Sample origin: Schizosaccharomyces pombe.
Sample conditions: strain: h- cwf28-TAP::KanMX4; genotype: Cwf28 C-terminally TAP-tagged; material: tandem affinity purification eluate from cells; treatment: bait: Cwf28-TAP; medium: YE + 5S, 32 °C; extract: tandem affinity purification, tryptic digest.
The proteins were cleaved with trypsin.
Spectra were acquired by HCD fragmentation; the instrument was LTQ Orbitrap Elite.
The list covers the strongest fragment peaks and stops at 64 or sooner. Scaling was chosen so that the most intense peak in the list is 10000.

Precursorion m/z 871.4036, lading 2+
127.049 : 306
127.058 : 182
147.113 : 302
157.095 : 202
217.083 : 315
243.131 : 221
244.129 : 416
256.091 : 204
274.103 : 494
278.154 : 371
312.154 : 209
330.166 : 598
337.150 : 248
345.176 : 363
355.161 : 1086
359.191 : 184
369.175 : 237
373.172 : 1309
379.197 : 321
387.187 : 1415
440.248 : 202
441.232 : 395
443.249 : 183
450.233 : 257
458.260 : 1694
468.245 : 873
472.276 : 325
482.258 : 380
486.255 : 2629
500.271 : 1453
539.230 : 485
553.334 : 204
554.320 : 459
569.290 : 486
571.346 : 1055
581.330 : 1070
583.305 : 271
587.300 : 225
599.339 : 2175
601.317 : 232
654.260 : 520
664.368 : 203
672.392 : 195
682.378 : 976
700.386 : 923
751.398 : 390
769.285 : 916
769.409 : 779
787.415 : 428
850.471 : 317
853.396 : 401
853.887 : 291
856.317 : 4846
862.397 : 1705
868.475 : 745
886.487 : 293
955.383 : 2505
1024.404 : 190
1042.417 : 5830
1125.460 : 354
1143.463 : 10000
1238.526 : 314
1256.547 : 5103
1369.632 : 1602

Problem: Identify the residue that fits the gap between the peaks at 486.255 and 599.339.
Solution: A residue mass of 113.084, that of leucine or isoleucine (L/I), matches the observed gap of 113.084.

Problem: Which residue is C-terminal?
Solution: Lysine, written K.

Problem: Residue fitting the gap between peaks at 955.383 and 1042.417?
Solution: Gap of 87.034 observed, consistent with residue mass 87.032 for serine (S).

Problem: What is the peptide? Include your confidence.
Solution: VGSELLTSVSDDC[Carbamidomethyl]TMK (0.99)

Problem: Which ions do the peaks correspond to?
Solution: 147.113 -> y1; 157.095 -> b2; 217.083 -> internal SE; 243.131 -> internal EL; 244.129 -> b3; 256.091 -> internal GSE-H2O; 274.103 -> internal GSE; 278.154 -> y2; 312.154 -> internal SEL-H2O; 330.166 -> internal SEL; 345.176 -> a4; 355.161 -> b4-H2O; 373.172 -> b4; 379.197 -> y3; 387.187 -> internal GSEL; 443.249 -> internal SELL; 458.260 -> a5; 468.245 -> b5-H2O; 486.255 -> b5; 539.230 -> y4; 571.346 -> a6; 581.330 -> b6-H2O; 599.339 -> b6; 654.260 -> y5; 672.392 -> a7; 682.378 -> b7-H2O; 700.386 -> b7; 769.285 -> y6; 769.409 -> b8-H2O; 787.415 -> b8; 856.317 -> y7; 862.397 -> p-H2O 2+; 868.475 -> b9-H2O; 886.487 -> b9; 955.383 -> y8; 1024.404 -> y9-H2O; 1042.417 -> y9; 1125.460 -> y10-H2O; 1143.463 -> y10; 1256.547 -> y11; 1369.632 -> y12

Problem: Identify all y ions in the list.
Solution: y1, y2, y3, y4, y5, y6, y7, y8, y9, y10, y11 and y12.